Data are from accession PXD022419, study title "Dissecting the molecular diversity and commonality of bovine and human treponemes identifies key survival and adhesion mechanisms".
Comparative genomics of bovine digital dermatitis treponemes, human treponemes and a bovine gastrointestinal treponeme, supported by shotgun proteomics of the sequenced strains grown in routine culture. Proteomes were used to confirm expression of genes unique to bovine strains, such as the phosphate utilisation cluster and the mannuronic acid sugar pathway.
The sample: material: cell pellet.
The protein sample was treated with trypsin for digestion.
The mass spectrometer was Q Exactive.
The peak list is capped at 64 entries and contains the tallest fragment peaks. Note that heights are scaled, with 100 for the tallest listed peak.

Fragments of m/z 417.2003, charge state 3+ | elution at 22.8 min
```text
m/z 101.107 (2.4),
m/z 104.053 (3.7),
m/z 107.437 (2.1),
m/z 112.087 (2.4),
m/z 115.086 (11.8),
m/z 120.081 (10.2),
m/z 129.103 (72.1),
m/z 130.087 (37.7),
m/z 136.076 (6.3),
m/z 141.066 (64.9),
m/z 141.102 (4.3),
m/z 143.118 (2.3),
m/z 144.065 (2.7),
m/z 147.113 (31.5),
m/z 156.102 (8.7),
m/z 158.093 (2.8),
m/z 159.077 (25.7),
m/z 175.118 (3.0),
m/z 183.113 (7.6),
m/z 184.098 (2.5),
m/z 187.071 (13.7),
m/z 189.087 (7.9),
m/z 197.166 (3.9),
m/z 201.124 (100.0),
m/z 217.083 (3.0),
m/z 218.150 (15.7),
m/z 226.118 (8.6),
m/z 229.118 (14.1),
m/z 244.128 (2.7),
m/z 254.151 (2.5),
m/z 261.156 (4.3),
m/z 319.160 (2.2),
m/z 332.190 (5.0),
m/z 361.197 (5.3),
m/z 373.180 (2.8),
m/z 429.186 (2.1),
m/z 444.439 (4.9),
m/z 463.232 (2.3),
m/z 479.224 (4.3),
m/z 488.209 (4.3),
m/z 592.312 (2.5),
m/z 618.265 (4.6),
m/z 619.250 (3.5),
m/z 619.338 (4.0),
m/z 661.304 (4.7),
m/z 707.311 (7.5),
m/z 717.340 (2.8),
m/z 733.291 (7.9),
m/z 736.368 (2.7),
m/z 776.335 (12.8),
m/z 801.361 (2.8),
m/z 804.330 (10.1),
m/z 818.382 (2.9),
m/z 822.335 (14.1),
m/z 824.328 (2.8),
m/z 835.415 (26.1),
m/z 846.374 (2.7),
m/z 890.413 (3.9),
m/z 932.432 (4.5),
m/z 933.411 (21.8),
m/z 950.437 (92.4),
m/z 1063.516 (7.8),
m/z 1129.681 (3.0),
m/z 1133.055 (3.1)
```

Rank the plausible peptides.
#1 ADIDTDRMNAK 99%

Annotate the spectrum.
m/z 147.113: y1
m/z 218.150: y2
m/z 332.190: y3
m/z 463.232: y4
m/z 619.338: y5
m/z 835.415: y7
m/z 950.437: y8
m/z 1063.516: y9
m/z 187.071: b2
m/z 129.103: y1-H2O
m/z 130.087: y1-NH3
m/z 201.124: y2-NH3
m/z 717.340: y6-NH3
m/z 818.382: y7-NH3
m/z 932.432: y8-H2O
m/z 933.411: y8-NH3
m/z 159.077: a2
m/z 189.087: internal DT-CO
m/z 217.083: internal DT
m/z 229.118: internal DI
m/z 373.180: internal TDR
m/z 488.209: internal DTDR
m/z 101.107: K immonium
m/z 104.053: M immonium
m/z 112.087: R-NH3 immonium

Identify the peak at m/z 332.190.
Ion: y3. m/z: 332.190. Corresponds to the last 3 residues (NAK), charge 1+.